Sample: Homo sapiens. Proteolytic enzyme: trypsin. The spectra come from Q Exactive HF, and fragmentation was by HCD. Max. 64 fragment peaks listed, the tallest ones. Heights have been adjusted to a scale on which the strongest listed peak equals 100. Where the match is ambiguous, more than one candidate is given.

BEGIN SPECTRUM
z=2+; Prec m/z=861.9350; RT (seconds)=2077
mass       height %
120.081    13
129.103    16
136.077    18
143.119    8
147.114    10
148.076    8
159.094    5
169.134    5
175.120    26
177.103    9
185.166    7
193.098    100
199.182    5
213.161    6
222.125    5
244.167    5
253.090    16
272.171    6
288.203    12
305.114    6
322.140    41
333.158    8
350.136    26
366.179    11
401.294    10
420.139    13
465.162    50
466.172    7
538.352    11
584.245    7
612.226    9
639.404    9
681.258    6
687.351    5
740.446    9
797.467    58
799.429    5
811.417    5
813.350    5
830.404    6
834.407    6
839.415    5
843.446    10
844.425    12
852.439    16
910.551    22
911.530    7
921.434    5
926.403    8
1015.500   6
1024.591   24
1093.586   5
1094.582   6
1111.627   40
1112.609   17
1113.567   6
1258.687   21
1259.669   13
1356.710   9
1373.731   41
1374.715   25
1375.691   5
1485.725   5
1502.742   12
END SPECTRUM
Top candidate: (+57.02)-YEDFSNLGTTHLLR
Estimated confidence: 0.80
Next best: YE(+57.02)DFSNLGTTHLLR - 0.05
These differ only in where the modification sits.
Source protein: Cytochrome b-c1 complex subunit 2, mitochondrial (UQCRC2, P22695); Location: 71-84
Fragment matches for the leading candidate:
120.081	F immonium
136.077	Y immonium
175.120	y1
193.098	a1
288.203	y2
322.140	a2
350.136	b2
401.294	y3
465.162	b3
538.352	y4
612.226	b4
639.404	y5
681.258	b5-H2O
687.351	y12²⁺
740.446	y6
797.467	y7
910.551	y8
926.403	b7
1024.591	y9
1094.582	y10-NH3
1111.627	y10
1258.687	y11
1356.710	y12-NH3
1373.731	y12
1485.725	y13-NH3
1502.742	y13